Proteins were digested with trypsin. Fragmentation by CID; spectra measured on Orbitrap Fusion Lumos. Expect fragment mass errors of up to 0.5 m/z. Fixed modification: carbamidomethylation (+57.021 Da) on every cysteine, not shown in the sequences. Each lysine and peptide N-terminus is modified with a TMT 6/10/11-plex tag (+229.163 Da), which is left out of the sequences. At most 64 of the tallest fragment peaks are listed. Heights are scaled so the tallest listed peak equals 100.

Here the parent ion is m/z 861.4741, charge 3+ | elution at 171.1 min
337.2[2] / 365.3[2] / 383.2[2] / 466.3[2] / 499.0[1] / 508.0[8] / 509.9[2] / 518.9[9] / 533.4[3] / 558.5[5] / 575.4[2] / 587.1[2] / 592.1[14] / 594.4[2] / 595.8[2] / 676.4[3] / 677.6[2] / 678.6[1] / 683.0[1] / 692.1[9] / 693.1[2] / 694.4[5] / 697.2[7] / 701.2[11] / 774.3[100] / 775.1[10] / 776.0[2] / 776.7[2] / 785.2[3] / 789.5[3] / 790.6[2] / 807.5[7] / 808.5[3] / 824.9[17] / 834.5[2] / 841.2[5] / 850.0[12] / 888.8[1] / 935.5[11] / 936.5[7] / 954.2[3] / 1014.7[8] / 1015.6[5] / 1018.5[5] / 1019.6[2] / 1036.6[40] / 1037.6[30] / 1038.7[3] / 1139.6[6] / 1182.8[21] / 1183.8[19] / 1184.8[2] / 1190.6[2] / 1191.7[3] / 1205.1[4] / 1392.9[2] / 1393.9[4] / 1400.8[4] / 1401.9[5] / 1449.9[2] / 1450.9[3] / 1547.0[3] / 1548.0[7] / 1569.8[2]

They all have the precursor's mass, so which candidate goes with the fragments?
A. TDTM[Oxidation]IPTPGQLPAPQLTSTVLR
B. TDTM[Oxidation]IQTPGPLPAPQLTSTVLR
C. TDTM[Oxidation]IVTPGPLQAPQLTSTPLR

B, sequence TDTM[Oxidation]IQTPGPLPAPQLTSTVLR. Matched b and y ions: 12 for A, 21 for B and 4 for C.

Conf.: firm, 99%
Annotated peaks: 508.0 = y9^2, 518.9 = b7^2, 575.4 = y5, 592.1 = y11^2, 676.4 = y6, 692.1 = b11-H2O^2, 694.4 = b4, 697.2 = y13^2, 701.2 = b11^2, 774.3 = y15^2, 785.2 = b13^2, 789.5 = y7, 807.5 = b5, 808.5 = b5 isotope, 824.9 = y16^2 or b14-H2O^2, 935.5 = b6, 936.5 = b6 isotope, 954.2 = b16^2, 1014.7 = y9, 1015.6 = y9 isotope, 1036.6 = b7, 1037.6 = b7 isotope, 1182.8 = y11, 1183.8 = y11 isotope, 1190.6 = b9, 1392.9 = y13, 1400.8 = b11, 1401.9 = b11 isotope, 1449.9 = y14, 1547.0 = y15